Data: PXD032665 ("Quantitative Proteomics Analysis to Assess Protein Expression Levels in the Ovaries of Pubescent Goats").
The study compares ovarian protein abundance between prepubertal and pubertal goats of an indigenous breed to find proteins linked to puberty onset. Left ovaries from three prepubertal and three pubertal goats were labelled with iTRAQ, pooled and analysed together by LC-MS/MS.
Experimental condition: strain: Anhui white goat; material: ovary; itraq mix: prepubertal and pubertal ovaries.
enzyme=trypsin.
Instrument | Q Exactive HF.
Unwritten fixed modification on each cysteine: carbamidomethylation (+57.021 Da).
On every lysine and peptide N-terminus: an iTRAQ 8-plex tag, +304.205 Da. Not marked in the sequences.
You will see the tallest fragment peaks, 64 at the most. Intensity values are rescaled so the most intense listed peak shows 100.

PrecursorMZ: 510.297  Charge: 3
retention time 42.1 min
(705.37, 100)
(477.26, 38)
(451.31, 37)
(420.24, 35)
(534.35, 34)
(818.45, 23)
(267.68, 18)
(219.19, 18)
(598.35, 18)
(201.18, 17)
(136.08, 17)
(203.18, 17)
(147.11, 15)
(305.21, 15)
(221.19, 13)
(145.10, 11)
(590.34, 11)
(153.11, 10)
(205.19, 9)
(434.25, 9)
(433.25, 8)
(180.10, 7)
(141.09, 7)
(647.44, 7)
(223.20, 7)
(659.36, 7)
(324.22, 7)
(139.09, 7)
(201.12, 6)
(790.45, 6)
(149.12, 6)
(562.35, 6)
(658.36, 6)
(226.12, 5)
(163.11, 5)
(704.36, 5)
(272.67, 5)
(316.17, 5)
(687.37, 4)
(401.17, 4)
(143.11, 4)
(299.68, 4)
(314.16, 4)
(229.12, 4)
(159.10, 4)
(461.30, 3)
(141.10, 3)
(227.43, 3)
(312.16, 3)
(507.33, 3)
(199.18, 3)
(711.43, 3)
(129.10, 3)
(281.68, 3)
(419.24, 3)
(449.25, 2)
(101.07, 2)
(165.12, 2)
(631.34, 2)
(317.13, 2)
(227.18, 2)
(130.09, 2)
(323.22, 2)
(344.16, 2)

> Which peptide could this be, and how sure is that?
EEAALLM[Oxidation]K [fairly confident, 95%]

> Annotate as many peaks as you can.
y2-CH4SO++ at 267.68 | y2++ at 299.68 | cleaved tag at 305.21 | b1 at 434.25 | y1 at 451.31 | y2-CH4SO at 534.35 | y2 at 598.35 | y3-CH4SO at 647.44 | b4 at 705.37 | y3 at 711.43 | a5 at 790.45 | b5 at 818.45

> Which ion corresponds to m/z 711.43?
The ion observed at m/z 711.43 is y3. It represents the last 3 residues (LMK), charge 1+.

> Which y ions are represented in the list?
y1, y2 and y3.